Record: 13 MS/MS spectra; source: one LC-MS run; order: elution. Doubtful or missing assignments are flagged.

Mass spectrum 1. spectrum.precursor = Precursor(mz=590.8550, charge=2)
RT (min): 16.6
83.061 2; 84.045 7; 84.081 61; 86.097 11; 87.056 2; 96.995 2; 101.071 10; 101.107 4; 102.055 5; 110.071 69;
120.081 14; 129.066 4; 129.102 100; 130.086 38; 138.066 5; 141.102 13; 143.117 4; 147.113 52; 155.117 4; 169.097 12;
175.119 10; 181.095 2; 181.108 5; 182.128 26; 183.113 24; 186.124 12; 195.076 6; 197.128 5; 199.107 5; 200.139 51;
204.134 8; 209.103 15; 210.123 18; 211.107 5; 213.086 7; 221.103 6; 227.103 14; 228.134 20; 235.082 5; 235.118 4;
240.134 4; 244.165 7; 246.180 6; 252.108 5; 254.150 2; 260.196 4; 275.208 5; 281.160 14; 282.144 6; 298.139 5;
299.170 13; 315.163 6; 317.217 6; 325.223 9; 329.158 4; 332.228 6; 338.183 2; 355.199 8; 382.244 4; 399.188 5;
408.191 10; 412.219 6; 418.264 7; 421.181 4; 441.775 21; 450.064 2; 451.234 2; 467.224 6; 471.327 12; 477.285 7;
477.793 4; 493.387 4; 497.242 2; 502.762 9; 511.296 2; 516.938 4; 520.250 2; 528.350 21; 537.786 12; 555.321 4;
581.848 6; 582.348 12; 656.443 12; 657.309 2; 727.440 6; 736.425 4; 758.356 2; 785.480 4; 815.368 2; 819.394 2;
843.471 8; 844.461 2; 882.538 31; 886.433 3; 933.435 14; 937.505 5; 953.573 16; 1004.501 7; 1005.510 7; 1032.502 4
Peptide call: QVAPEKPVK(+57.02)K [tentative]; else QVAPEK(+57.02)PVKK [doubtful]
These differ only in where the modification sits.
Neutral mass: 1179.695 Da
Peak annotations (best match): 147.113 y1; 332.228 y2; 528.350 y4; 656.443 y5; 785.480 y6; 882.538 y7; 441.775 y7^2; 953.573 y8; 477.285 y8^2; 228.134 b2; 299.170 b3; 129.102 y1-H2O; 130.086 y1-NH3; 210.123 b2-H2O; 211.107 b2-NH3; 281.160 b3-H2O; 282.144 b3-NH3; 101.071 a1; 200.139 a2; 581.848 p-H2O^2; 582.348 p-NH3^2; 298.139 internal APE; 325.223 internal KPV; 355.199 internal PEK; 382.244 internal PVK(+57.02); 84.045 immonium E-H2O; 84.081 immonium K-NH3; 101.107 immonium K; 102.055 immonium E

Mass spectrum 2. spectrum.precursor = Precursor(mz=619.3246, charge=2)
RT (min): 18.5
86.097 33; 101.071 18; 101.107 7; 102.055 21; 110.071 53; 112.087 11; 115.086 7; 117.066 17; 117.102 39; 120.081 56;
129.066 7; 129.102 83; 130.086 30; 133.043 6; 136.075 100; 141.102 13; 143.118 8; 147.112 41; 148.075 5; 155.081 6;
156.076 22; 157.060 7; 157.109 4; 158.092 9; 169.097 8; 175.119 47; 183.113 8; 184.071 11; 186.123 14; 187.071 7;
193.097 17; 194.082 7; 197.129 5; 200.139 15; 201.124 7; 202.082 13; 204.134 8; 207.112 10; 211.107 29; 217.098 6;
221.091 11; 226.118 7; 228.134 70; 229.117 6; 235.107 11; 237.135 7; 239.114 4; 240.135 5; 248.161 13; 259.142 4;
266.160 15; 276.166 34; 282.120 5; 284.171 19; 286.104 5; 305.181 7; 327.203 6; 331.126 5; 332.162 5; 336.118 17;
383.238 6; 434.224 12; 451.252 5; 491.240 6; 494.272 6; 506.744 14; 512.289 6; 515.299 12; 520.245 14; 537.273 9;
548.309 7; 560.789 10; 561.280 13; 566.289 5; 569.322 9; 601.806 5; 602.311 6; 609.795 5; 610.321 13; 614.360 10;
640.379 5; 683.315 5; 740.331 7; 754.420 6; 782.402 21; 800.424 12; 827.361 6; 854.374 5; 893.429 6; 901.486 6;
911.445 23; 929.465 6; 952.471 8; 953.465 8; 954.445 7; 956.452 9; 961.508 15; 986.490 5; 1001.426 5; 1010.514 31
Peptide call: VQVEYK(+57.02)GETK [leaning]; else VQVEYKGE(+57.02)TK [doubtful]
These differ only in where the modification sits.
Neutral mass: 1236.635 Da
Peak annotations (best match): 147.112 y1; 248.161 y2; 434.224 y4; 782.402 y6; 911.445 y7; 1010.514 y8; 228.134 b2; 327.203 b3; 129.102 y1-H2O; 130.086 y1-NH3; 602.311 y5-NH3; 893.429 y7-H2O; 560.789 y9-H2O^2; 561.280 y9-NH3^2; 211.107 b2-NH3; 200.139 a2; 610.321 p-H2O^2; 101.071 immonium Q; 101.107 immonium K; 102.055 immonium E; 136.075 immonium Y

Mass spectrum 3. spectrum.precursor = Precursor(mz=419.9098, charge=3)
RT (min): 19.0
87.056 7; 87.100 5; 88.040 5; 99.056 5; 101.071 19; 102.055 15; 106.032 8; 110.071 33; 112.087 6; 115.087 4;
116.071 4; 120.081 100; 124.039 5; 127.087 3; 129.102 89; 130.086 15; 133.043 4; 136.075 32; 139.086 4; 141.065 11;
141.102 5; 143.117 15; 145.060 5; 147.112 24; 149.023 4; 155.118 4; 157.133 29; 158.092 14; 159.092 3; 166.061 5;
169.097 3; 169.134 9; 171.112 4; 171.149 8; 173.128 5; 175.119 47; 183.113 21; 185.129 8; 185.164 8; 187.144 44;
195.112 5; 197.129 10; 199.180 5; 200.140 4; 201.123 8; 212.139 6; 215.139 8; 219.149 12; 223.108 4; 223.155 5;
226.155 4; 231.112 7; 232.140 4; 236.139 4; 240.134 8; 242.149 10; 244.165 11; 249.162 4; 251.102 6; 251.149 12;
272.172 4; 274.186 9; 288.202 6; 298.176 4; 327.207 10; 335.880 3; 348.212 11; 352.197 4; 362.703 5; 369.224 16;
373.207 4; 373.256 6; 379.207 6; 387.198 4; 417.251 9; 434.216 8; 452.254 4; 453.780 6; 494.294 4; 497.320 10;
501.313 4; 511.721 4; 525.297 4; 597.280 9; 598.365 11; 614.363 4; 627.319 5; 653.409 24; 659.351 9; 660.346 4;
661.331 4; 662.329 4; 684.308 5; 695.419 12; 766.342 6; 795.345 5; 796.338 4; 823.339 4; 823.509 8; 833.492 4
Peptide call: (+57.02)-FVMKPPQVVR [tentative]; else FVM(+57.02)KPPQVVR [doubtful]
These differ only in where the modification sits.
Neutral mass: 1256.708 Da
Peak annotations (best match): 175.119 y1; 274.186 y2; 373.256 y3; 501.313 y4; 598.365 y5; 695.419 y6; 348.212 y6^2; 823.509 y7; 660.346 b5; 379.207 b6^2; 158.092 y1-NH3; 101.071 immonium Q; 112.087 immonium R-NH3; 120.081 immonium F

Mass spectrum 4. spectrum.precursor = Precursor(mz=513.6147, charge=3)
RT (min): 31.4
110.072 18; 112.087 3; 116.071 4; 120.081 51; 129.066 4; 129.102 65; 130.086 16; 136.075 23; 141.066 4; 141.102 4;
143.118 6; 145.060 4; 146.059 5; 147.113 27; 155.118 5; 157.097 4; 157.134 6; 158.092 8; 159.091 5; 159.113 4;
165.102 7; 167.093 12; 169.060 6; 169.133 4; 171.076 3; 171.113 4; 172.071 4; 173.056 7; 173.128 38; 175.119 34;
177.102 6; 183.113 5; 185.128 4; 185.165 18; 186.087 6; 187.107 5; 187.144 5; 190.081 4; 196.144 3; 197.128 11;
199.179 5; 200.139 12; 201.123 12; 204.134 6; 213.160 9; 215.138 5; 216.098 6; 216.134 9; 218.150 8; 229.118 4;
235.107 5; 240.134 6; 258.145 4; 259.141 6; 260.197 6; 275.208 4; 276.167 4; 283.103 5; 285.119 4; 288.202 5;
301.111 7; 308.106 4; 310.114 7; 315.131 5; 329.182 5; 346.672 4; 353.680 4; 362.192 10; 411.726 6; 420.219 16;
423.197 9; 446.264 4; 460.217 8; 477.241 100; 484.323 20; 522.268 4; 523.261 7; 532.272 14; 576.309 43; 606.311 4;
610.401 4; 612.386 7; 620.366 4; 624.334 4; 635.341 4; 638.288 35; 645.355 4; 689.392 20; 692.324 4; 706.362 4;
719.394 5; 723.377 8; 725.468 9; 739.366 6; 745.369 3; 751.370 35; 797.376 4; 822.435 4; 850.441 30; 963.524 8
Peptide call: SQIH(+57.02)DIVLVGGSTR [tentative]; else (+57.02)-SQIHDIVLVGGSTR [doubtful]
These differ only in where the modification sits.
Neutral mass: 1537.822 Da
Peak annotations (best match): 175.119 y1; 276.167 y2; 420.219 y4; 477.241 y5; 576.309 y6; 689.392 y7; 216.098 b2; 329.182 b3; 523.261 b4; 638.288 b5; 751.370 b6; 850.441 b7; 963.524 b8; 158.092 y1-NH3; 259.141 y2-NH3; 460.217 y5-NH3; 723.377 a6; 423.197 internal IH(+57.02)D; 522.268 internal H(+57.02)DIV; 110.072 immonium H; 112.087 immonium R-NH3

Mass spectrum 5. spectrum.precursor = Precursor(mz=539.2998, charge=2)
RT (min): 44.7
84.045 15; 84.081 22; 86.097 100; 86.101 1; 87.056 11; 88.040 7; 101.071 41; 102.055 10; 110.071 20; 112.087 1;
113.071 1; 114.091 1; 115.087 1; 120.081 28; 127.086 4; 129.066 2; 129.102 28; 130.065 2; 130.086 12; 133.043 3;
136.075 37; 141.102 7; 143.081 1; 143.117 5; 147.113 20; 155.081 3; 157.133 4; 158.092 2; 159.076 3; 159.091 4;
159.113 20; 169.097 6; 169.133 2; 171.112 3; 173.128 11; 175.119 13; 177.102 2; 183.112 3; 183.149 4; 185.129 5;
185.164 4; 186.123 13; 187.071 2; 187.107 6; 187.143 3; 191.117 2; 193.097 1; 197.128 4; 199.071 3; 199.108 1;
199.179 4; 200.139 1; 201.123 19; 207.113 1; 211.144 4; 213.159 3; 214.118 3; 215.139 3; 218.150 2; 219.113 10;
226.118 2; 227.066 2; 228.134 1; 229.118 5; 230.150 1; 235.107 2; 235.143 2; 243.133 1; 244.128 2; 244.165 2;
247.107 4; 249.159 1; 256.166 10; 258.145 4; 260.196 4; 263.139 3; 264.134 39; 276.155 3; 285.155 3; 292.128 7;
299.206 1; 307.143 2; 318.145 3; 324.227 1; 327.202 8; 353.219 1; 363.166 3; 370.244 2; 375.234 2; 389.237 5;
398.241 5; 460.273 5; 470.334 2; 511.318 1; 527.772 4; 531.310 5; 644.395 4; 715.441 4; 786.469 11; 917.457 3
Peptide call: (+57.02)-AYAALAALEK [leaning]
Neutral mass: 1076.585 Da
Peak annotations: 147.113 y1; 276.155 y2; 389.237 y3; 460.273 y4; 531.310 y5; 644.395 y6; 715.441 y7; 786.469 y8; 129.066 b1; 292.128 b2; 363.166 b3; 129.102 y1-H2O; 130.086 y1-NH3; 258.145 y2-H2O; 101.071 a1; 264.134 a2; 115.087 internal AA-CO; 143.081 internal AA; 157.133 internal AL-CO; 185.129 internal AL; 207.113 internal YA-CO; 215.139 internal LE-CO; 235.107 internal YA; 243.133 internal LE; 256.166 internal AAL; 327.202 internal AALA; 84.045 immonium E-H2O; 84.081 immonium K-NH3; 86.097 immonium L/I; 102.055 immonium E; 136.075 immonium Y

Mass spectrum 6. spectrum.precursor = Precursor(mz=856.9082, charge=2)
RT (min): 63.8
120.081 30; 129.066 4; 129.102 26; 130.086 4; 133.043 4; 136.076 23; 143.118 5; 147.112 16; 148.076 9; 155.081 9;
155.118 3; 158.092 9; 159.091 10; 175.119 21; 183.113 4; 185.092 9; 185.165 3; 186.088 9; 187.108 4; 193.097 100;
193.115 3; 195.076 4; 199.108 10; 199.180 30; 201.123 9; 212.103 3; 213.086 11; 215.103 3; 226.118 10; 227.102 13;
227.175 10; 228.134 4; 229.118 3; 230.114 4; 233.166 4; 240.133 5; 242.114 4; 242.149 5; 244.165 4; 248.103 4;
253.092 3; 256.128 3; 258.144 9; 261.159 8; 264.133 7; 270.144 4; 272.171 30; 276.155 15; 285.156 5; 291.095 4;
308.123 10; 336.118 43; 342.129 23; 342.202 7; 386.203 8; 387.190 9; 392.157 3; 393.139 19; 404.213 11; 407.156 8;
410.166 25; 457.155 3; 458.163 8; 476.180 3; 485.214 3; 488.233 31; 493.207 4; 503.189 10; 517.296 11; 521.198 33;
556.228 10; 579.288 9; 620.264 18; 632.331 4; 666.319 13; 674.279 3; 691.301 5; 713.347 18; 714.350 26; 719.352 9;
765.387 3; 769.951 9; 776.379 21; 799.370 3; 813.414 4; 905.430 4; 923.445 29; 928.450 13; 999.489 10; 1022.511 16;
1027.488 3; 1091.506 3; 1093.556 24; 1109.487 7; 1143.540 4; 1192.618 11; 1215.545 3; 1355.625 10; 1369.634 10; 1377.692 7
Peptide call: (+57.02)-YDGQVAVFGSDLQEK [leaning]
Neutral mass: 1711.802 Da
Peak annotations: 147.112 y1; 276.155 y2; 404.213 y3; 517.296 y4; 719.352 y6; 776.379 y7; 923.445 y8; 1022.511 y9; 1093.556 y10; 1192.618 y11; 1377.692 y13; 336.118 b2; 393.139 b3; 521.198 b4; 620.264 b5; 691.301 b6; 129.102 y1-H2O; 130.086 y1-NH3; 258.144 y2-H2O; 386.203 y3-H2O; 387.190 y3-NH3; 905.430 y8-H2O; 503.189 b4-H2O; 674.279 b6-NH3; 193.097 a1; 308.123 a2; 493.207 a4; 158.092 internal GQ-CO; 186.088 internal GQ; 201.123 internal DL-CO; 228.134 internal QV; 229.118 internal DL; 242.149 internal LQ; 285.156 internal GQV; 407.156 internal FGSD; 120.081 immonium F; 136.076 immonium Y

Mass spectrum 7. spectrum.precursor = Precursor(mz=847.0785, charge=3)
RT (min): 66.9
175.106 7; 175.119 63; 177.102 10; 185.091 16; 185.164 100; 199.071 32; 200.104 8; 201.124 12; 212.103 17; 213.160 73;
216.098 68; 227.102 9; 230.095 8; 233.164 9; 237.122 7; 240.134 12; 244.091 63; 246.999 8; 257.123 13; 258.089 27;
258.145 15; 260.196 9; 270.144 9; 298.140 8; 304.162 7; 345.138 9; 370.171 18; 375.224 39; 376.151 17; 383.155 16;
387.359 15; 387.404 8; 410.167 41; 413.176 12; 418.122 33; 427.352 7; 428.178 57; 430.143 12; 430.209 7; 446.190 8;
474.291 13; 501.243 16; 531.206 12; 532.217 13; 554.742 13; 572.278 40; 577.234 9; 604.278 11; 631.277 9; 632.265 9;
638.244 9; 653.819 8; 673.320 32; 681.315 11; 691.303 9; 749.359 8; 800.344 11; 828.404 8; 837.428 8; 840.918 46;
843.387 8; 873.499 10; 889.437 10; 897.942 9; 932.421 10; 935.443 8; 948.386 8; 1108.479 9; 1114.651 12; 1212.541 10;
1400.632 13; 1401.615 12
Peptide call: (+57.02)-GETTLWNPGC(+57.02)DHAGIATQVVVEK [doubtful]
Neutral mass: 2538.214 Da
Peak annotations: 375.224 y3; 474.291 y4; 873.499 y8; 1114.651 y11; 840.918 y16^2; 897.942 y17^2; 244.091 b2; 345.138 b3; 446.190 b4; 258.145 y2-H2O; 889.437 y17-NH3^2; 428.178 b4-H2O; 216.098 a2

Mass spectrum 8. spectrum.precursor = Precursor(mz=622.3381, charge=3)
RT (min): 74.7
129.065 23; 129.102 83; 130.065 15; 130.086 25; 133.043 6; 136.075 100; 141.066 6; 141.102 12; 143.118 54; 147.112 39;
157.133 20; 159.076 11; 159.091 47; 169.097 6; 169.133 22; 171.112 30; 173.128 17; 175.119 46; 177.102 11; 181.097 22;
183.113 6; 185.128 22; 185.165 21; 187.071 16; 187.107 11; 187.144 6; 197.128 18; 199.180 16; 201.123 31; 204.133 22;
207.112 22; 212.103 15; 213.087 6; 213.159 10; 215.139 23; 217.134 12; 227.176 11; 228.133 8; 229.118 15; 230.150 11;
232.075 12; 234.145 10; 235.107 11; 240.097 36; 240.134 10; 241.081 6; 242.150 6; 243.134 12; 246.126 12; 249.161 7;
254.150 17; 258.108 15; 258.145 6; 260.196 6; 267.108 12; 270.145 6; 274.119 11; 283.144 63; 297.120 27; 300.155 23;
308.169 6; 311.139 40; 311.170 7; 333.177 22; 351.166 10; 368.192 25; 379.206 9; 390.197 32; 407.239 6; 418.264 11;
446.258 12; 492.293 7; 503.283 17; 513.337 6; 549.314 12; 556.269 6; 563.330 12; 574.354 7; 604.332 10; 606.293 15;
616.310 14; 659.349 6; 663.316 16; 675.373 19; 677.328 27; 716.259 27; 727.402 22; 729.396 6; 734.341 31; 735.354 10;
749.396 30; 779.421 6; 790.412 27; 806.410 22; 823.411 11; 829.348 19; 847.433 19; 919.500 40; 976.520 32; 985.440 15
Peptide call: VAHALAE(+57.02)GLGVIAC(+57.02)IGEK [fairly confident]
Molecular formula: C81H137N23O25S; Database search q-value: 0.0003; Neutral mass: 1863.992 Da
Peak annotations: 147.112 y1; 333.177 y3; 446.258 y4; 606.293 y5; 677.328 y6; 790.412 y7; 779.421 y15^2; 171.112 b2; 308.169 b3; 379.206 b4; 492.293 b5; 563.330 b6; 749.396 b7; 806.410 b8; 919.500 b9; 976.520 b10; 129.102 y1-H2O; 130.086 y1-NH3; 258.145 y2-H2O; 143.118 a2; 228.133 internal GLG; 300.155 internal IGE; 133.043 immonium C(cam)

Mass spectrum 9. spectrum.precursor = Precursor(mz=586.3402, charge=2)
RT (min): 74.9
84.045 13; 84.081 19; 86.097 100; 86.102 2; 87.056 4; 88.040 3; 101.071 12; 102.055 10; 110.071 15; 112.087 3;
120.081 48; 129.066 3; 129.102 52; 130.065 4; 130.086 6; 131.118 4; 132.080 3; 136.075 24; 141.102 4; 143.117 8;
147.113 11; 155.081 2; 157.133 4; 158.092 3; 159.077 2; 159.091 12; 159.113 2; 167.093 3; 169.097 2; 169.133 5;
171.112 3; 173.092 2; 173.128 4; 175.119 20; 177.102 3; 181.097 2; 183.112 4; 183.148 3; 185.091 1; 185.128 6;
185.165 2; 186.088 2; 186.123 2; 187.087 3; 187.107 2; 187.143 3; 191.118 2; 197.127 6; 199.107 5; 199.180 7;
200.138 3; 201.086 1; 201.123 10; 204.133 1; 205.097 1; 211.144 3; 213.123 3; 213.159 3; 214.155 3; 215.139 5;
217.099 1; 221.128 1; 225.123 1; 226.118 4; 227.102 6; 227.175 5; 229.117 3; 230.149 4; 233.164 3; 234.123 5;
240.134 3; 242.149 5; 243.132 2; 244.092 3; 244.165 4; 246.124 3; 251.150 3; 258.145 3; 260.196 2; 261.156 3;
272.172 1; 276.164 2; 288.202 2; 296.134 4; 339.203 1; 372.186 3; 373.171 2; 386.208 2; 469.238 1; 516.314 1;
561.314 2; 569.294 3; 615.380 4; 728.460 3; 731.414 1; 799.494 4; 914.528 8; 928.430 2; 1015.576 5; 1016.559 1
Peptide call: (+57.02)-VTDAIVLLDR [leaning]
Neutral mass: 1170.666 Da
Peak annotations: 175.119 y1; 516.314 y4; 615.380 y5; 728.460 y6; 799.494 y7; 914.528 y8; 1015.576 y9; 258.145 b2; 373.171 b3; 158.092 y1-NH3; 240.134 b2-H2O; 129.102 a1; 230.149 a2; 86.097 immonium L/I; 88.040 immonium D; 112.087 immonium R-NH3

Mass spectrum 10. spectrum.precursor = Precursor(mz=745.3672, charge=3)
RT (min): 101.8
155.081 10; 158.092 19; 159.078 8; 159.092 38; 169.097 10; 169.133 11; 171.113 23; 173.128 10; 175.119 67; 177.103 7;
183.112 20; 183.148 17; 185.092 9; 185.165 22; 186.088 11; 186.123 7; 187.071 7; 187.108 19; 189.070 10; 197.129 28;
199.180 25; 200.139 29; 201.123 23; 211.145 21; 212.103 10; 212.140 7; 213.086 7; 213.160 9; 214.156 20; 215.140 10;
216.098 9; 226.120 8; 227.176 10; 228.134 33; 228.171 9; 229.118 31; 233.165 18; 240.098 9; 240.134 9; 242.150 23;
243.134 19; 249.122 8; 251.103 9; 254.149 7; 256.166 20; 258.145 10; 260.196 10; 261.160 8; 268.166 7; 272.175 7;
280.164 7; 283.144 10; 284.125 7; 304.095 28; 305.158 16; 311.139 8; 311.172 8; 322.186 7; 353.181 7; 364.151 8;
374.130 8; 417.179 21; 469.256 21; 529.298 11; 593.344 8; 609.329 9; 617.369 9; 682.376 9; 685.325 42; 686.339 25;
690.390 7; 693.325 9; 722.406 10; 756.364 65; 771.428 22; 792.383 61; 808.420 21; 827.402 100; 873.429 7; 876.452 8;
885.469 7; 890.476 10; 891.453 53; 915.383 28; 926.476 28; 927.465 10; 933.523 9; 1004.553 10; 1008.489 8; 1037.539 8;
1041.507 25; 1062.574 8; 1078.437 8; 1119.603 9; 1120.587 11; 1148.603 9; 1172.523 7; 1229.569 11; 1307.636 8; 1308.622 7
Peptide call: (+42.01)-AGYTDKVVIGM(+15.99)DVAASEFFR [doubtful]
Neutral mass: 2233.080 Da
Peak annotations: 175.119 y1; 322.186 y2; 469.256 y3; 685.325 y5; 756.364 y6; 827.402 y7; 926.476 y8; 1041.507 y9; 876.452 b8; 1308.622 b12; 158.092 y1-NH3; 305.158 y2-NH3; 891.453 y16-H2O^2; 417.179 b4-H2O; 242.150 internal VAA; 364.151 internal SEF

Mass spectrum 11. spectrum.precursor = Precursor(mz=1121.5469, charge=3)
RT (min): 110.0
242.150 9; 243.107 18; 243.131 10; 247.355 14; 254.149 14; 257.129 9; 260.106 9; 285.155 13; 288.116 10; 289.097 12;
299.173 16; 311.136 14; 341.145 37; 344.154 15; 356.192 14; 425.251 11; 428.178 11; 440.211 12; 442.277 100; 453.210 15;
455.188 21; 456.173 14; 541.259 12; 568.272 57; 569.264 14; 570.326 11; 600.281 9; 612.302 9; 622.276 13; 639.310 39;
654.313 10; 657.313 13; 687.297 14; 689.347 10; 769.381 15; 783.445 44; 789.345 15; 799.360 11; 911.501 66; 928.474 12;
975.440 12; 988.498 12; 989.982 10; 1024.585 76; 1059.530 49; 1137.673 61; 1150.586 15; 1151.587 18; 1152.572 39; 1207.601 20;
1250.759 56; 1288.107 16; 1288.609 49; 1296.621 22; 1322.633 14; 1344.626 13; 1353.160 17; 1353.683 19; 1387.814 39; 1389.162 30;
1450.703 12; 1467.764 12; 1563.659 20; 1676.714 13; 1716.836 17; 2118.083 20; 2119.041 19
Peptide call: ETGANLAIC(+57.02)QWGFDDEAN(-17.03)HLLLQNNLPAVR [doubtful]; else ETGANLAIC(+57.02)Q(-17.03)WGFDDEANHLLLQNNLPAVR [doubtful]
These differ only in where the modification sits.
Neutral mass: 3361.619 Da
Peak annotations (best match): 442.277 y4; 783.445 y7; 911.501 y8; 1024.585 y9; 1137.673 y10; 1250.759 y11; 1387.814 y12; 2119.041 y19; 1353.683 y23^2; 1389.162 y24^2; 288.116 b3; 657.313 b7; 1563.659 b14; 425.251 y4-NH3; 1288.107 y22-H2O^2; 1288.609 y22-NH3^2; 341.145 b4-H2O; 455.188 b5-H2O; 456.173 b5-NH3; 568.272 b6-H2O; 569.264 b6-NH3; 639.310 b7-H2O; 242.150 internal LQ; 243.107 internal QN; 289.097 internal C(+57.02)Q; 299.173 internal ANL; 344.154 internal TGAN; 356.192 internal LQN

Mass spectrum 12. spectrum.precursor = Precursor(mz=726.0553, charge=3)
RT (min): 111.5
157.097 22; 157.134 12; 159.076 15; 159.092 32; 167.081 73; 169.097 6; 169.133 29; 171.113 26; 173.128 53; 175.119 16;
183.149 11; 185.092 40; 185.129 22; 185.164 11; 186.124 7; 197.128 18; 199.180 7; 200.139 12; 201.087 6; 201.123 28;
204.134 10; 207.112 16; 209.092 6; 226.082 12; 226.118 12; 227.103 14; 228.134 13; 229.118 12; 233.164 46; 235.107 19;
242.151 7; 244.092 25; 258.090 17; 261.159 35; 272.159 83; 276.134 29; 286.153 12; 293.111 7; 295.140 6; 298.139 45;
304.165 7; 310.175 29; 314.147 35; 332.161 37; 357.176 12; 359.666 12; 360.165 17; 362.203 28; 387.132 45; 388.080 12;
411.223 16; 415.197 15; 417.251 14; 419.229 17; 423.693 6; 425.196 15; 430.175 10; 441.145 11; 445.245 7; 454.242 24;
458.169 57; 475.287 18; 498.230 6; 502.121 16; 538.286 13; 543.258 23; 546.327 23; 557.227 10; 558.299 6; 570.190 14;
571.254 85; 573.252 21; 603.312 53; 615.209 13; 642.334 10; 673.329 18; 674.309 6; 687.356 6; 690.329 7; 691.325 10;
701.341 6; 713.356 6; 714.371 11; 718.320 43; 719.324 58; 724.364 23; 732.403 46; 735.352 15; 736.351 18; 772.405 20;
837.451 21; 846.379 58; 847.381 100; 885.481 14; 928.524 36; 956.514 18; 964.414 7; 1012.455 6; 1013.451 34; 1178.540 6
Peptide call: (+57.02)-DWSKVVLAYEPVWAIGTGK [doubtful]; else DWSK(+57.02)VVLAYEPVWAIGTGK [doubtful]
These differ only in where the modification sits.
Neutral mass: 2175.144 Da
Peak annotations (best match): 204.134 y2; 362.203 y4; 475.287 y5; 546.327 y6; 732.403 y7; 928.524 y9; 673.329 b5; 772.405 b6; 885.481 b7; 956.514 b8; 186.124 y2-H2O; 159.092 immonium W

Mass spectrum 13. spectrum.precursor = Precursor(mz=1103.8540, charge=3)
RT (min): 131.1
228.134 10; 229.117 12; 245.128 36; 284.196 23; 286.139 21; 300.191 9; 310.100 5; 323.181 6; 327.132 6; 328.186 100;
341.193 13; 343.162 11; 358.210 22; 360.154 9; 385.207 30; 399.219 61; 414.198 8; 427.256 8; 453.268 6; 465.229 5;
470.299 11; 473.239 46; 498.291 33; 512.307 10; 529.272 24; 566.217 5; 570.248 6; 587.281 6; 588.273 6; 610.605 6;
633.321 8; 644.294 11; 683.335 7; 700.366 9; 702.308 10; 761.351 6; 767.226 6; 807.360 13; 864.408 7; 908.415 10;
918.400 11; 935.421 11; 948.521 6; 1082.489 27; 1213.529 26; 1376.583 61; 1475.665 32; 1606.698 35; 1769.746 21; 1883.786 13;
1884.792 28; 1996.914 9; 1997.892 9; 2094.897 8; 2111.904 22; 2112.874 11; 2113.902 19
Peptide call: VDIVAINDPFIDLN(+0.98)YMVYMFQYDSTHGK [tentative]; else VDIVAIN(+0.98)DPFIDLNYMVYMFQYDSTHGK [doubtful]; else VDIVAINDPFIDLNYMVYMFQYDSTHGK with an M+1 precursor [doubtful]
Neutral mass: 3308.540 Da
Peak annotations (best match): 341.193 y3; 529.272 y5; 644.294 y6; 807.360 y7; 935.421 y8; 1082.489 y9; 1213.529 y10; 1376.583 y11; 1475.665 y12; 1606.698 y13; 1769.746 y14; 1884.792 y15; 1997.892 y16; 328.186 b3; 427.256 b4; 498.291 b5; 323.181 y3-H2O; 918.400 y8-NH3; 2094.897 y17-H2O; 300.191 a3; 470.299 a5; 228.134 internal IN; 229.117 internal DI; 245.128 internal PF; 284.196 internal IVA; 327.132 internal NDP; 343.162 internal IND; 358.210 internal PFI; 360.154 internal DPF; 414.198 internal AIND; 473.239 internal DPFI

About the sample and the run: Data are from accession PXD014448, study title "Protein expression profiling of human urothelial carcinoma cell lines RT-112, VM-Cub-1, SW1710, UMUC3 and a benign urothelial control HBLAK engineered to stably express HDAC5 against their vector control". Source species: Homo sapiens. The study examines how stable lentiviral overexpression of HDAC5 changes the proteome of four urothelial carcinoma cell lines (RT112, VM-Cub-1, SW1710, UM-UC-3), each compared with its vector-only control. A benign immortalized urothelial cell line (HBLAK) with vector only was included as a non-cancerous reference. The sample: strain: UM-UC-3; material: cultured cells; genotype: empty vector control; health: urothelial carcinoma; medium: DMEM GlutaMAX with 10% fetal calf serum. Digestion: trypsin. Measured on Q Exactive (HCD).